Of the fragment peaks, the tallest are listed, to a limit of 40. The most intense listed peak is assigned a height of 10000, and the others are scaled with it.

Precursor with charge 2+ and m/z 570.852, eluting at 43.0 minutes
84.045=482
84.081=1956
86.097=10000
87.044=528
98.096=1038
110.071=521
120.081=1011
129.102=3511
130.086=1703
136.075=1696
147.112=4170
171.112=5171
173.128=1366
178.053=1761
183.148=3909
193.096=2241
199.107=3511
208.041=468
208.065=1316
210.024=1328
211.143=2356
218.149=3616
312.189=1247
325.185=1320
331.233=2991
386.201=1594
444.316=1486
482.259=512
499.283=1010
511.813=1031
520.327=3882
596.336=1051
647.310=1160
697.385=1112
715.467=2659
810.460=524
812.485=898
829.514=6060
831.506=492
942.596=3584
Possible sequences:
#1 TPLNSALILAK - 99%
Modified residues: none
Theoretical neutral mass: 1139.6914 Da
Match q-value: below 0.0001
Protein match: Circadian input-output histidine kinase CikA (RAM_34820, A0A9R0P368)
Order taken from the database: S5-L7
Assignments:
  147.112 y1
  218.149 y2
  331.233 y3
  444.316 y4
  715.467 y7
  829.514 y8
  942.596 y9
  520.327 y10 2+
  199.107 b2
  312.189 b3
  697.385 b7
  129.102 y1-H2O
  130.086 y1-NH3
  812.485 y8-NH3
  511.813 y10-NH3 2+
  171.112 a2
  183.148 PL-CO internal
  211.143 PL internal
  325.185 PLN internal
  386.201 LNSA internal
  596.336 PLNSAL internal
  84.081 imm(K-NH3)
  86.097 imm(L/I)

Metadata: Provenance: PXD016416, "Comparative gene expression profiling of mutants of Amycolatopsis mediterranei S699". The sample was taken from Amycolatopsis mediterranei S699. Conditions of this sample: material: cells. Proteolysis: trypsin. MS used: Q Exactive.